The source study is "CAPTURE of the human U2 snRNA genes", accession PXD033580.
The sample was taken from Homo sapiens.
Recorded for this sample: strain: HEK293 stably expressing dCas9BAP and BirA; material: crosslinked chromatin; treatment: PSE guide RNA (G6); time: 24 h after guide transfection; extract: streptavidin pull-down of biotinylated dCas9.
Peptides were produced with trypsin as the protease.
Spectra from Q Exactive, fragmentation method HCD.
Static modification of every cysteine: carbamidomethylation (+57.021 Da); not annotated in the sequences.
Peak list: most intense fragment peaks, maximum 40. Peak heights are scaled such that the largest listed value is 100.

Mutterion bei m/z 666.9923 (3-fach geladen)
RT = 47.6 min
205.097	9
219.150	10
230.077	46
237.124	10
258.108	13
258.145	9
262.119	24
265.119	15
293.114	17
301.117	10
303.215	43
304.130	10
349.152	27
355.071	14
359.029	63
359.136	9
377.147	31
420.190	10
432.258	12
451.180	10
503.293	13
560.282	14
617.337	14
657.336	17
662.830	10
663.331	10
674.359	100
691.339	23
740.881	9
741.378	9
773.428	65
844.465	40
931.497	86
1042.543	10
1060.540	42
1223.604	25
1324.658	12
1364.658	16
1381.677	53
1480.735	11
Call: KDSIACTYSNKNDVDLR (probable)
Elemental formula: C82H135N25O31S
Precursor error: +3.7 ppm
Explained intensity: 11%
Bonds covered: 4 of 16
Protein match: BCLAF1 and THRAP3 family member 3 (BCLAF3, A2AJT9)
Protein positions: 347-363
Taxon: Homo sapiens
Precursor neutral mass: 1997.955 Da
Residues whose order the peaks leave open: K1-A5, S9-R17
Peak labels:
205.097	9 ?
219.150	10 ?
230.077	46 ?
237.124	10 ?
258.108	13 ?
258.145	9 b5^2
262.119	24 ?
265.119	15 ?
293.114	17 ?
301.117	10 ?
303.215	43 ?
304.130	10 ?
349.152	27 ?
355.071	14 ?
359.029	63 ?
359.136	9 ?
377.147	31 ?
420.190	10 ?
432.258	12 ?
451.180	10 ?
503.293	13 ?
560.282	14 ?
617.337	14 ?
657.336	17 ?
662.830	10 y11^2
663.331	10 y11^2 M+1
674.359	100 ?
691.339	23 ?
740.881	9 ?
741.378	9 ?
773.428	65 ?
844.465	40 ?
931.497	86 ?
1042.543	10 ?
1060.540	42 y9
1223.604	25 y10
1324.658	12 y11
1364.658	16 ?
1381.677	53 ?
1480.735	11 ?